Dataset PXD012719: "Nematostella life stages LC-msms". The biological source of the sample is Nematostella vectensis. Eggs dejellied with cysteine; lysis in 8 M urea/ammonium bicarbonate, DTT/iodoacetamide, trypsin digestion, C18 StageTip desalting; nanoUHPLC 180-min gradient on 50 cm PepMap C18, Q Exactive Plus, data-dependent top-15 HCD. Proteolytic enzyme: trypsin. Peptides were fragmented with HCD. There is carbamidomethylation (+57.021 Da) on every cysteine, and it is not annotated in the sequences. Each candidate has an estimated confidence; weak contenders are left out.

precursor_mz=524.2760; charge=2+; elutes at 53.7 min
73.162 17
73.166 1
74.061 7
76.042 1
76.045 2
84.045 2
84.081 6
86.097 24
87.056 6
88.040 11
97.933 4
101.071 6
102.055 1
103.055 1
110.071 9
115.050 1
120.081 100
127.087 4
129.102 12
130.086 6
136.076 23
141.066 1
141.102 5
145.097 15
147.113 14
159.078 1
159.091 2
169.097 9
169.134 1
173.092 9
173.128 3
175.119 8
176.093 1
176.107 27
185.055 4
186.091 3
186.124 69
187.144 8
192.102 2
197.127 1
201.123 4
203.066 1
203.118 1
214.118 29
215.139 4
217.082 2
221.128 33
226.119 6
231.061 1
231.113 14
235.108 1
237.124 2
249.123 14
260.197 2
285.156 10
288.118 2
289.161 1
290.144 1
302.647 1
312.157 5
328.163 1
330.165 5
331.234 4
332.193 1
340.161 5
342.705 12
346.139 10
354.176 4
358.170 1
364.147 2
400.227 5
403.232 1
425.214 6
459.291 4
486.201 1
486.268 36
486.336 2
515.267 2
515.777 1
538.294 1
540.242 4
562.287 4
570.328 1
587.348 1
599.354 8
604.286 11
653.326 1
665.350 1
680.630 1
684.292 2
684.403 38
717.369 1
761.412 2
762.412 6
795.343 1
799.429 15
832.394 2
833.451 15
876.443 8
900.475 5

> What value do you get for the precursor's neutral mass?
That works out to 1046.537 Da: (m/z − 1.00728) × 2.

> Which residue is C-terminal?
K (lysine).

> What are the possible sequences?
{"FTDPQQAIK": 0.99}

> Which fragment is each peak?
74.061 -> Imm-T | 84.045 -> Imm-Q-NH3 | 84.081 -> Imm-K-NH3 | 86.097 -> Imm-L/I | 88.040 -> Imm-D | 101.071 -> Imm-Q | 120.081 -> Imm-F | 129.102 -> y1-H2O | 130.086 -> y1-NH3 | 147.113 -> y1 | 221.128 -> a2 | 231.113 -> b2-H2O | 249.123 -> b2 | 260.197 -> y2 | 328.163 -> int QQA | 331.234 -> y3 | 342.705 -> y6++ | 346.139 -> b3-H2O | 354.176 -> int PQQ | 364.147 -> b3 | 425.214 -> int PQQA | 459.291 -> y4 | 515.267 -> parent-H2O++ | 538.294 -> int PQQAI | 570.328 -> y5-NH3 | 587.348 -> y5 | 684.403 -> y6 | 799.429 -> y7 | 900.475 -> y8

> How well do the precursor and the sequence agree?
Error in ppm: -2.1 (calculated m/z 524.2771).

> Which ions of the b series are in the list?
b2 and b3.

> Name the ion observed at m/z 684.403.
The peak at m/z 684.403 is assigned to y6, which represents the last 6 residues (PQQAIK), charge 1+.